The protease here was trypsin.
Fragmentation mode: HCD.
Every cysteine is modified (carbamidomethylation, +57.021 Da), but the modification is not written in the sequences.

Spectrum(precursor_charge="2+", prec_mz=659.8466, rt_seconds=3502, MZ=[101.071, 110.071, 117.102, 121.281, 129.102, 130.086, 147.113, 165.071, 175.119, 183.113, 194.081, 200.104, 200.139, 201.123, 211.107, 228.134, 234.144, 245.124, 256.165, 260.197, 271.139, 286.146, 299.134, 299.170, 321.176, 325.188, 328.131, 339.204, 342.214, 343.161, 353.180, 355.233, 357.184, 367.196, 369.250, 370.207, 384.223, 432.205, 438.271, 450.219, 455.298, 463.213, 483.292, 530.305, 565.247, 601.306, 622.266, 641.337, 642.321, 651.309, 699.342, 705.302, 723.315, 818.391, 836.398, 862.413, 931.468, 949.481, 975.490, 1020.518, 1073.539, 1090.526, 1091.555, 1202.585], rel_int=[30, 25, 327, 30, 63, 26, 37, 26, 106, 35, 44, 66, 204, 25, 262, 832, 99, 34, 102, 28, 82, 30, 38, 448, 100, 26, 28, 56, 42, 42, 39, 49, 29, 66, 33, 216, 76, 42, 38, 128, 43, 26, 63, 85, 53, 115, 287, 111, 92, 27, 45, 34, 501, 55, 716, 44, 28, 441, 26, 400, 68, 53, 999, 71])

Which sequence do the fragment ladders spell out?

The precursor ion at m/z 659.8466 carries charge 2+, so its neutral mass is 1317.679 Da.

y ladder as read from the C-terminus, with water plus a proton (19.018) as the base:
y1 147.113: +128.095 = K
y2 234.144: +87.031 = S
y3 321.176: +87.032 = S
y4 450.219: +129.043 = E
y5 565.247: +115.028 = D
y6 622.266: +57.019 = G
y7 723.315: +101.049 = T
y8 836.398: +113.083 = L/I
y9 949.481: +113.083 = L/I
y10 1020.518: +71.037 = A
y11 1091.555: +71.037 = A
Last y ion to whole peptide (MH+): 227.13 = maybe A + R, or L/I + N, or Q + V; order not shown

b-ion ladder, read starting at the N-terminus, from a single proton (1.007):
b2 228.134: +227.127 = maybe A + R, or L/I + N, or Q + V; order not shown
b3 299.170: +71.036 = A
b4 370.207: +71.037 = A
b5 483.292: +113.085 = L/I

From these steps alone: [227.127 Da]AALLTGDESSK. Read L as L or I.

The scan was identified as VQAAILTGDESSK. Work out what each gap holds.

227.127 = VQ (calculated 227.127)
Whole peptide: calculated 1317.678 Da, measured 1317.679.

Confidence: secure
Matched peaks: 101.071 is immonium Q | 129.102 is y1-H2O | 130.086 is y1-NH3 | 147.113 is y1 | 200.104 is int(QA) | 200.139 is a2 | 211.107 is b2-NH3 | 228.134 is b2 | 234.144 is y2 | 256.165 is int(AAI) | 271.139 is int(QAA) | 299.170 is b3 | 321.176 is y3 | 342.214 is a4 | 353.180 is b4-NH3 | 369.250 is int(AAIL) | 370.207 is b4 | 384.223 is int(QAAI) | 432.205 is y4-H2O | 450.219 is y4 | 455.298 is a5 | 483.292 is b5 | 565.247 is y5 | 601.306 is y12-H2O²⁺ | 622.266 is y6 | 705.302 is y7-H2O | 723.315 is y7 | 818.391 is y8-H2O | 836.398 is y8 | 931.468 is y9-H2O | 949.481 is y9 | 1020.518 is y10 | 1073.539 is y11-H2O | 1091.555 is y11 | 1202.585 is y12-NH3